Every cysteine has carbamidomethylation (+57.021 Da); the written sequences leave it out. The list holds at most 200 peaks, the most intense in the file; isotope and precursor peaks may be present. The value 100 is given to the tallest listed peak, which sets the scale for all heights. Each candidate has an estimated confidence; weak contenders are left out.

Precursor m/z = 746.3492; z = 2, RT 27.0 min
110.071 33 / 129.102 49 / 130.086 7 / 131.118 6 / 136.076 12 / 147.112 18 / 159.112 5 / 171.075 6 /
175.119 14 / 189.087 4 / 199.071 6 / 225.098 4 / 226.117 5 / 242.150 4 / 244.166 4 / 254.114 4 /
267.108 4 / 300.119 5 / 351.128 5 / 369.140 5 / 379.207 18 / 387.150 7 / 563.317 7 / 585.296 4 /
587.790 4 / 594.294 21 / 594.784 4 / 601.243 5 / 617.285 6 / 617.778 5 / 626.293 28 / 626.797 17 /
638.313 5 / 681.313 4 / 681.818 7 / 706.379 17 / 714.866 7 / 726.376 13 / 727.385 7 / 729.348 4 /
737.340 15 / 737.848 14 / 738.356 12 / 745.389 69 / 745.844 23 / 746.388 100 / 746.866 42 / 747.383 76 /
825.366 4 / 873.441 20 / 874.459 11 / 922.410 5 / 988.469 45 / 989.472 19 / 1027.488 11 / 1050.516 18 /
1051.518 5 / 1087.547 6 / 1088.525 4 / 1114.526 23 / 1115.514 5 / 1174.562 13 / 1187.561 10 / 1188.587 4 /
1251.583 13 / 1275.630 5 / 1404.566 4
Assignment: ESTSVDFYSSNKK (99%)
Theoretical neutral mass: 1490.6889 Da; Precursor error: -3.4 ppm; Intensity explained: 32%; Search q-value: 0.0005; Species: Nasonia vitripennis; Precursor neutral mass: 1490.684 Da
Peak assignments: y1-H2O+ (129.10), y8+ (988.47), y7+ (873.44), y8+ isotope (989.47), y1+ (147.11), precursor-H2O++ (737.34), precursor-H2O++ isotope (737.85), y6+ (726.38), y10+ (1174.56), precursor-H2O++ 2nd isotope (738.36), imm. Y (136.08), y1-NH3+ (130.09), y12++ (681.82), b4-H2O+ (387.15), y5+ (563.32), y6+ isotope (727.39), y9+ (1087.55), b2-H2O+ (199.07), b3-H2O+ (300.12), y11++ (638.31), b6-H2O+ (601.24), y11+ (1275.63), a2+ (189.09), y10++ (587.79)

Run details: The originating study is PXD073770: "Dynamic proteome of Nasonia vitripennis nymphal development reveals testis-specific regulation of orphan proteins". Species of origin: Nasonia vitripennis. Digestion protease: trypsin. MS instrument: Q Exactive HF.